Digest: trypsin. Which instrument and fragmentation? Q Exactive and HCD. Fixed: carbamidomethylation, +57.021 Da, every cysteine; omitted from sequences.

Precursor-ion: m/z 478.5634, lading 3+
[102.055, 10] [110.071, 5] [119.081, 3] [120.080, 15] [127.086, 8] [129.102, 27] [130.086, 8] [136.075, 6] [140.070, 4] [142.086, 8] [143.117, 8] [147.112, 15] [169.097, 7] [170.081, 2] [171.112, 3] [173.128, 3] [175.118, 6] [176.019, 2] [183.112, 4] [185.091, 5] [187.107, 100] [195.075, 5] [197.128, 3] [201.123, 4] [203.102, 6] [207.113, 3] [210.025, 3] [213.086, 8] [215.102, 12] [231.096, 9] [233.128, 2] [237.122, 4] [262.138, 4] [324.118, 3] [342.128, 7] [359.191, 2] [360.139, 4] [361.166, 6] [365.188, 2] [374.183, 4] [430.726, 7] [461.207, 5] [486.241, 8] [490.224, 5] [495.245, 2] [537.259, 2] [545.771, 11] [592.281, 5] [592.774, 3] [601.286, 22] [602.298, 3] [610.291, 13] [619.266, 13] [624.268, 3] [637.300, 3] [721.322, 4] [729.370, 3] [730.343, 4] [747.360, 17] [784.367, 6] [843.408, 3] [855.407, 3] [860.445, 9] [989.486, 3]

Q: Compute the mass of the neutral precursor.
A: M = (m/z − 1.00728) × 3 = 1432.668 Da.

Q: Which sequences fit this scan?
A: DVETEIKENNDK, 99%

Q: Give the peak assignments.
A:
102.055 → imm(E)
129.102 → y1-H2O
130.086 → y1-NH3
147.112 → y1
187.107 → a2
203.102 → int ET-CO
213.086 → int ET-H2O
215.102 → b2
231.096 → int ET
262.138 → y2
342.128 → int ETE-H2O
360.139 → int ETE
374.183 → y6++
430.726 → y7++
486.241 → y8-H2O++
490.224 → y4
495.245 → y8++
537.259 → y9-NH3++
545.771 → y9++
601.286 → y10-H2O++
610.291 → y10++
619.266 → y5
747.360 → y6
860.445 → y7
989.486 → y8

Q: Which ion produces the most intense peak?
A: The peak at m/z 187.107 belongs to a2, i.e. the first 2 residues (DV), charge 1+, minus CO.